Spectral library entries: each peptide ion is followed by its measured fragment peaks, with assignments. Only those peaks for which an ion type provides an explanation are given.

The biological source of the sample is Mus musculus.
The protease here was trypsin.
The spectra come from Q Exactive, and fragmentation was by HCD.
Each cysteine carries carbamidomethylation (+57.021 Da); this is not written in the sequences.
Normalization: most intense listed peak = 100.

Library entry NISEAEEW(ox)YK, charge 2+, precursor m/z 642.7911
129.1021	10	y1-H2O
130.0861	3	y1-NH3
136.0755	11	immonium Y
147.1126	5	y1
200.1389	100	a2
211.1073	4	b2-NH3
217.0819	3	int SE
228.1340	17	b2
288.1190	3	int SEA
297.1554	4	b3-H2O
310.1756	6	y2
330.1289	4	int EAE
332.1240	3	int EW(ox)
417.1612	3	int SEAE
494.2398	3	y3-H2O
512.2503	12	y3
532.2032	4	int AEEW(ox)
623.2822	3	y4-H2O
770.3348	6	y5
841.3716	12	y6
970.4120	6	y7
1057.4469	41	y8
Estimated probability: 0.90

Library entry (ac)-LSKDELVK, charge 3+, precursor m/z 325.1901
72.0812	40	immonium V
84.0446	11	immonium E-H2O
84.0810	82	immonium K-NH3
86.0967	96	immonium L/I
88.0395	9	immonium D
102.0549	11	immonium E
128.1066	100	a1
129.1019	97	y1-H2O
130.0859	38	y1-NH3
147.1122	46	y1
156.1015	6	b1
216.1337	6	int SK
225.1225	5	b2-H2O
245.0760	11	int DE
246.1804	16	y2
358.1597	13	int DEL
359.2643	5	y3
409.7339	9	y7^2
603.3332	17	y5
Estimated probability: 0.85